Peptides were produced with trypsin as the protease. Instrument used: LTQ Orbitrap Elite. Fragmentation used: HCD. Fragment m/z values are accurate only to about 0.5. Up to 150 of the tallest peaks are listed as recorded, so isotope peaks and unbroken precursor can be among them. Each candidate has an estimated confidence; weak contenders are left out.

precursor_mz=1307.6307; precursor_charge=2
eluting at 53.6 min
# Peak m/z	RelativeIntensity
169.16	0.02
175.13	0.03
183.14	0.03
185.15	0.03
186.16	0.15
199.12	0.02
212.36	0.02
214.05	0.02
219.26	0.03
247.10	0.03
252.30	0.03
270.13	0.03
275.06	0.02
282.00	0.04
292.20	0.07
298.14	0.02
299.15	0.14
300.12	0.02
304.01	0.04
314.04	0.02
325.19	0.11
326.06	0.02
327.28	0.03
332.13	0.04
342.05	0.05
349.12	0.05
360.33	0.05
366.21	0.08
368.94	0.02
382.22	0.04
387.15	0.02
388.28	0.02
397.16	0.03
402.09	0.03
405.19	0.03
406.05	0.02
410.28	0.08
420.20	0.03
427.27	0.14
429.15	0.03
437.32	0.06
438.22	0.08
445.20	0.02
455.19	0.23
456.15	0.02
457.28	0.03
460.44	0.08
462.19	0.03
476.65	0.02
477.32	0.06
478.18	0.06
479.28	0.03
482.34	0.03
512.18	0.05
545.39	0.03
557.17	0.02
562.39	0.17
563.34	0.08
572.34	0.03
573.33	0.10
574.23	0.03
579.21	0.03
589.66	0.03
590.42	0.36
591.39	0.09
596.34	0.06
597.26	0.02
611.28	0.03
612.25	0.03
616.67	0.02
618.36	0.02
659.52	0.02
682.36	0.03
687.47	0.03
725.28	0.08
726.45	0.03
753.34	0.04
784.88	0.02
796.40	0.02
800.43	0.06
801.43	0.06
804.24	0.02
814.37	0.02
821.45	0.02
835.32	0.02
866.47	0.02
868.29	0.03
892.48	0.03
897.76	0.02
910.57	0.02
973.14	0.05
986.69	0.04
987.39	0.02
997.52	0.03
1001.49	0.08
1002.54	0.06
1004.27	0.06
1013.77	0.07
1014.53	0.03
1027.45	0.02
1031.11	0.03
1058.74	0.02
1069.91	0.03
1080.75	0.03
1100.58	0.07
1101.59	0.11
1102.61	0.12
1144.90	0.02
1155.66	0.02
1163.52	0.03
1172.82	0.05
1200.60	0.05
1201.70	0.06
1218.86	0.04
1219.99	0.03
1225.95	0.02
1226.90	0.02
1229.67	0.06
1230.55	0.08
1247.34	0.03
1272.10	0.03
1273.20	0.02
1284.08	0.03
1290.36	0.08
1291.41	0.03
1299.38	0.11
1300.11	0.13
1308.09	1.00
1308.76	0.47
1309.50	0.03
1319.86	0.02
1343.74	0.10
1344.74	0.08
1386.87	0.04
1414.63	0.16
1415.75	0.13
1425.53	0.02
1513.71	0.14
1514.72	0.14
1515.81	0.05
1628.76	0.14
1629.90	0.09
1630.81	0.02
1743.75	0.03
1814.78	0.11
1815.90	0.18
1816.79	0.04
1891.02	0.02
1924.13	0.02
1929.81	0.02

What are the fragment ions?
b5 = 590.42, a5 = 562.39, y12 = 1414.63, b13 = 1514.72, y13 = 1513.71, y14 = 1628.76, y12 M+1 = 1415.75, y15 = 1814.78, b9 = 1101.59, b5-NH3 = 573.33, y11 = 1343.74, b5 M+1 = 591.39, y14 M+1 = 1629.90, y11 M+1 = 1344.74, y6 = 725.28, y8 = 1001.49, b2 = 292.20, y9 = 1100.58, y10 = 1229.67, y8 M+1 = 1002.54, b7 = 800.43, y5 = 596.34, b4 = 477.32, b10 = 1200.60, b3 = 349.12, b13 M+1 = 1515.81, b8 = 986.69, b3-NH3 = 332.13, y6 M+1 = 726.45, b5-NH3 M+1 = 574.23, y5-NH3 = 579.21, y4 = 482.34, y1 = 175.13, b5-H2O = 572.34, b6 = 687.47, y5 M+1 = 597.26, a6 = 659.52, b2-NH3 = 275.06

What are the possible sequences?
YKGQIPIWDVANEVFEENGSYR, 99%

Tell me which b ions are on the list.
b2, b3, b4, b5, b6, b7, b8, b9, b10 and b13.

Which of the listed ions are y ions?
y1, y4, y5, y6, y8, y9, y10, y11, y12, y13, y14 and y15.